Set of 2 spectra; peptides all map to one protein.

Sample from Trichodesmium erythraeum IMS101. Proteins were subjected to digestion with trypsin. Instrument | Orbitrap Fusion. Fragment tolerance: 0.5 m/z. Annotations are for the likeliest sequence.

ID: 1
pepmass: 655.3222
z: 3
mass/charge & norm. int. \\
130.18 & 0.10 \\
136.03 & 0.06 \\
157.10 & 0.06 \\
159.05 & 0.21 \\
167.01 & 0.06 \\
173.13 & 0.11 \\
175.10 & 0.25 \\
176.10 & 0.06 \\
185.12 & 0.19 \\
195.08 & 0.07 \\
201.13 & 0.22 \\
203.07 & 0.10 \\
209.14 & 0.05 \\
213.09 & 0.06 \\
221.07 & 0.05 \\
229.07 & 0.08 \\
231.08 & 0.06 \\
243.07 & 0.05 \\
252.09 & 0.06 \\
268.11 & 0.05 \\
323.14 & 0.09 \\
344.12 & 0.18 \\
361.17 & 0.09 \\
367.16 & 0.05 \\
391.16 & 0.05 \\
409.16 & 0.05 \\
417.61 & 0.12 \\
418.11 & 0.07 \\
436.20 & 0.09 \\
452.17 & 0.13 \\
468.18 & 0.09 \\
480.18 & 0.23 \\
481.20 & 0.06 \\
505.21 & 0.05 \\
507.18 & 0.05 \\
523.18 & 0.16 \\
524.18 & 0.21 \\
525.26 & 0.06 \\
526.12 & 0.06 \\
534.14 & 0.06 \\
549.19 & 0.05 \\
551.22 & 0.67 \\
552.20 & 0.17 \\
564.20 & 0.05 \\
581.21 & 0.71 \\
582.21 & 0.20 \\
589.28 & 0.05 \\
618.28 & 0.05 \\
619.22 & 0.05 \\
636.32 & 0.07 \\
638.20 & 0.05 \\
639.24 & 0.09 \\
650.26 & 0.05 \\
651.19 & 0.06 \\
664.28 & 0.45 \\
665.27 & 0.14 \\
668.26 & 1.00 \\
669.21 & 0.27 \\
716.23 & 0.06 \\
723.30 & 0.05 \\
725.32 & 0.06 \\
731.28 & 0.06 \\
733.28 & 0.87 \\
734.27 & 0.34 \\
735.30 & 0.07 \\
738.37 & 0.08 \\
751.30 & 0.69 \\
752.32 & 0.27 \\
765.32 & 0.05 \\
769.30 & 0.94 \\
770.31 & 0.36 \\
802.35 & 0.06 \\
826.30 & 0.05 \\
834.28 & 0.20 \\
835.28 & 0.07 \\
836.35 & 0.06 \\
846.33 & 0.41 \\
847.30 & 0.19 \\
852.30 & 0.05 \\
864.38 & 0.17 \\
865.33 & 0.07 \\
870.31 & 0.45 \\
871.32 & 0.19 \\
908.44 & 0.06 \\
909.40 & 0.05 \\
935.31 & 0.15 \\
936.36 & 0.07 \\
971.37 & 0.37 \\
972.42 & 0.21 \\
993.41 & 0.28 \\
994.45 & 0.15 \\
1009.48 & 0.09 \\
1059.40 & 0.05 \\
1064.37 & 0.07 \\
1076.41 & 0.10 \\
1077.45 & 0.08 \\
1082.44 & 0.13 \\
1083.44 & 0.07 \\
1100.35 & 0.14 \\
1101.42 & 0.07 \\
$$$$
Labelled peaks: {"175.10": "y1", "361.17": "y2", "524.18": "y3", "581.21": "y4", "668.26": "y5", "769.30": "y6", "870.31": "y7", "971.37": "y8", "1100.35": "y9", "229.07": "b2", "480.18": "b4", "551.22": "b5", "664.28": "b6", "751.30": "b7", "864.38": "b8", "993.41": "b9", "344.12": "y2-NH3", "507.18": "y3-NH3", "564.20": "y4-NH3", "650.26": "y5-H2O", "852.30": "y7-H2O", "1082.44": "y9-H2O", "534.14": "b5-NH3", "733.28": "b7-H2O", "846.33": "b8-H2O", "201.13": "a2", "452.17": "a4", "523.18": "a5", "136.03": "immonium Y", "159.05": "immonium W", "481.20": "b4+i", "525.26": "y3+i", "552.20": "b5+i", "582.21": "y4+i", "665.27": "b6+i", "669.21": "y5+i", "734.27": "b7-H2O+i", "752.32": "b7+i", "770.31": "y6+i", "847.30": "b8-H2O+i", "865.33": "b8+i", "871.32": "y7+i", "972.42": "y8+i", "994.45": "b9+i", "1101.42": "y9+i"}
Plausible peptides:
1. DINHALSIETTTSGYWR: 0.99

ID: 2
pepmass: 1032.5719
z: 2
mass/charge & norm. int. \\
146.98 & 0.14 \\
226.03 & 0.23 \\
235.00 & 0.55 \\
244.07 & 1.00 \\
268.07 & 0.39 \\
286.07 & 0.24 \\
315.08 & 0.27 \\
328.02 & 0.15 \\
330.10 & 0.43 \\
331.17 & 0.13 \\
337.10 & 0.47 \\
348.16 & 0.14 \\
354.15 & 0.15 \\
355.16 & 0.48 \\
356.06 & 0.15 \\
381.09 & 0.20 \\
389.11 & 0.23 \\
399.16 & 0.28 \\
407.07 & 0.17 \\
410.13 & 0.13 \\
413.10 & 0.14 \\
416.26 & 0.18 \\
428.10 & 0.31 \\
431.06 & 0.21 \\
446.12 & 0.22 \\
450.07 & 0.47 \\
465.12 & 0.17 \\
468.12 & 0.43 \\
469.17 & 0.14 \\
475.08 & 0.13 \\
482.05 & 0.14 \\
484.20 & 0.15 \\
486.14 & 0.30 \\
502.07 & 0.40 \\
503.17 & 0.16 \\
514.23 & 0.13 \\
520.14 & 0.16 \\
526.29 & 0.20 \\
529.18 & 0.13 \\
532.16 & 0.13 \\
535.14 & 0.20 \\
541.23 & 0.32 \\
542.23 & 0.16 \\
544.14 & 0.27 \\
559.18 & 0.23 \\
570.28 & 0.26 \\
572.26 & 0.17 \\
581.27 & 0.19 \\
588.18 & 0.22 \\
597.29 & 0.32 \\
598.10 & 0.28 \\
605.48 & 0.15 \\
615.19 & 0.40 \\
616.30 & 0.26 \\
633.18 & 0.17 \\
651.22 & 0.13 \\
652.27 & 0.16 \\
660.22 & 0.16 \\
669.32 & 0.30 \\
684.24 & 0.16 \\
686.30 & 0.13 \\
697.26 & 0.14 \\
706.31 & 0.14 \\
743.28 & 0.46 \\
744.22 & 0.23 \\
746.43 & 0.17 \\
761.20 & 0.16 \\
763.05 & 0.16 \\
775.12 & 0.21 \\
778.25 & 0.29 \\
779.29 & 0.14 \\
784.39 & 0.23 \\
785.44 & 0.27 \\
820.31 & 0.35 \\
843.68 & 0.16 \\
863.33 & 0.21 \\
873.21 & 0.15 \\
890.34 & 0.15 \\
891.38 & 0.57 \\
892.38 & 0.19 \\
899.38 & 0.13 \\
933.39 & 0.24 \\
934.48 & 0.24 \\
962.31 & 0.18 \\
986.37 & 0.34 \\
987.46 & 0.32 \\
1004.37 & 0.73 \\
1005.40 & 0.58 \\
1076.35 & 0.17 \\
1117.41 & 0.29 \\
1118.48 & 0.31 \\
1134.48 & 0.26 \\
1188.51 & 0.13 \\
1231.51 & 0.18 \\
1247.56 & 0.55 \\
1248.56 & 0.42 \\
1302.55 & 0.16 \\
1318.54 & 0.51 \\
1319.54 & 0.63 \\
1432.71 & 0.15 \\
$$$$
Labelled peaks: {"146.98": "y1", "244.07": "y2", "315.08": "y3", "428.10": "y4", "541.23": "y5", "669.32": "y6", "784.39": "y7", "899.38": "y8", "986.37": "y9", "1247.56": "y11", "1318.54": "y12", "235.00": "b2", "348.16": "b3", "520.14": "b5", "633.18": "b6", "746.43": "b7", "226.03": "y2-H2O", "410.13": "y4-H2O", "652.27": "y6-NH3", "330.10": "b3-H2O", "502.07": "b5-H2O", "615.19": "b6-H2O", "503.17": "b5-H2O+i", "542.23": "y5+i", "1248.56": "y11+i"}
Plausible peptides:
1. FSIATLLANFSDDKLIAPK: 0.99

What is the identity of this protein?
RNAse R (Tery_1511, Q115M8).

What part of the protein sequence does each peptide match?
FSIATLLANFSDDKLIAPK (3-21), DINHALSIETTTSGYWR (268-284).

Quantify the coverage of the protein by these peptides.
The protein has 766 residues and they cover 36 of them (5%).